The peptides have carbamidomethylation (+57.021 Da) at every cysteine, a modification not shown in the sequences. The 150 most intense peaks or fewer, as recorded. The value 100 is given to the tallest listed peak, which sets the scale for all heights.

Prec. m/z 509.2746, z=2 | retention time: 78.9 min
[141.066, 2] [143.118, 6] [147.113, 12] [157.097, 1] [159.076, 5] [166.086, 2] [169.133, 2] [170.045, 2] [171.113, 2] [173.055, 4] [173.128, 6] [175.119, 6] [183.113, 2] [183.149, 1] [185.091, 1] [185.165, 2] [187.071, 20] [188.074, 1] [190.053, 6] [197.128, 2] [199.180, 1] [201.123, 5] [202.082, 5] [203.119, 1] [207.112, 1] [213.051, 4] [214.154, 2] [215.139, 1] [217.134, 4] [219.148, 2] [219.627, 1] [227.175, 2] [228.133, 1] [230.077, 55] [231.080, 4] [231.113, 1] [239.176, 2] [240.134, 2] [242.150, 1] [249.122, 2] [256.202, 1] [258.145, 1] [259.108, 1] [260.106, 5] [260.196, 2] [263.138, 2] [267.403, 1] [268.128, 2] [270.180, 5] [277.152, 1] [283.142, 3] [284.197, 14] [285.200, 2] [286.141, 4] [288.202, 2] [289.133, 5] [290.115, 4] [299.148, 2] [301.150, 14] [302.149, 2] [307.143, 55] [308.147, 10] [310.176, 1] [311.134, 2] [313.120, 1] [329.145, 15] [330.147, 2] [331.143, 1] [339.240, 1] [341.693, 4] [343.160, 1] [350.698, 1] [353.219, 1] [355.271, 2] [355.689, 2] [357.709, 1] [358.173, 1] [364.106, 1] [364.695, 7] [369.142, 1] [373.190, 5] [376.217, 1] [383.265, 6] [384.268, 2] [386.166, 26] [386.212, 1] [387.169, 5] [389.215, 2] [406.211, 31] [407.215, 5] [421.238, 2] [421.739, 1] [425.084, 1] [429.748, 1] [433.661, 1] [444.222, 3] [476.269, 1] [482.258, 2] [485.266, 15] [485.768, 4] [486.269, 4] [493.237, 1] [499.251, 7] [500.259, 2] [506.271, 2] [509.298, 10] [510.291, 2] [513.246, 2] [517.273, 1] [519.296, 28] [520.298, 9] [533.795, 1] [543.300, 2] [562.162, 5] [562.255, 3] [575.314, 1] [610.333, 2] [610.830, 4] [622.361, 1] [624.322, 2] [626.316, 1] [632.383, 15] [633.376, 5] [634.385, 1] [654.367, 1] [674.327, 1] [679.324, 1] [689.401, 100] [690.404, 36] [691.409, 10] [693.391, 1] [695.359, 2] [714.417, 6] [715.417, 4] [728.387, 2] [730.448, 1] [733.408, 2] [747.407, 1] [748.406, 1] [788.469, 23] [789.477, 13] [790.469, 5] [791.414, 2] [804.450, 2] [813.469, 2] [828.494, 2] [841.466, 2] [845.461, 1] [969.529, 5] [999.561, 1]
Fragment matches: {"689.401": "y6", "230.077": "b2", "307.143": "y2", "690.404": "y6 M+1", "406.211": "y3", "519.296": "y4", "386.166": "b4", "788.469": "y7", "329.145": "b3", "632.383": "y5", "284.197": "int. GLL", "301.150": "a3", "789.477": "y7 M+1", "147.113": "y1", "691.409": "y6 M+2", "308.147": "y2 M+1", "520.298": "y4 M+1", "499.251": "b5", "383.265": "int. VGLL", "143.118": "int. GL-CO", "373.190": "int. LVC", "202.082": "a2", "260.106": "int. VC", "387.169": "b4 M+1", "289.133": "y2-H2O", "407.215": "y3 M+1", "270.180": "int. VGL", "290.115": "y2-NH3", "231.080": "b2 M+1", "286.141": "int. EVG", "500.259": "b5 M+1", "311.134": "b3-H2O", "171.113": "int. GL", "227.175": "int. LL", "384.268": "int. VGLL M+1", "285.200": "int. GLL M+1", "330.147": "b3 M+1", "268.128": "int. EVG-H2O", "199.180": "int. LL-CO", "693.391": "b7-H2O", "358.173": "a4", "157.097": "int. VG"}
Matches:
#1 [Carbamyl]-GEVGLLVCK (very strong, 99%)
Modifications: carbamylation on the N-terminus | Molecular formula: C43H76N12O14S | Matched intensity: 67% | Protein: Long-chain fatty acid transport protein 2 (SLC27A2, O14975) | Species: Homo sapiens | Measured neutral mass: 1016.535 Da | Order not fixed by the main ion series: G1-E2

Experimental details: The sample material stems from Homo sapiens. Conditions of this sample: strain: NB4; material: cells; medium: RPMI-1640; method: label-free nanoLC-MS/MS, Q Exactive, Top10 HCD. Digest: trypsin. Fragmented using HCD.